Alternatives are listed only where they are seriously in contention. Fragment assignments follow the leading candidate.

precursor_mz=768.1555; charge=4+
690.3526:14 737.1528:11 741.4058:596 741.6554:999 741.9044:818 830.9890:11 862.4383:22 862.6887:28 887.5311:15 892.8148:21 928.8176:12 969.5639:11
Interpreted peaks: nothing assigned
Candidate: no reliable match

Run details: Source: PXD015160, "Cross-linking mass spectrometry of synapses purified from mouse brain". The sample comes from Mus musculus. Cross-linking mass spectrometry of mouse hippocampal synaptosomes cross-linked with DSSO to map synaptic protein complexes. Three biologically independent replicates were analysed, each fractionated by strong cation exchange. Experimental condition: material: hippocampal synaptosomes; treatment: DSSO cross-linking. enzyme=trypsin. Mass spectrometer: LTQ Orbitrap. Fragmentation method: CID.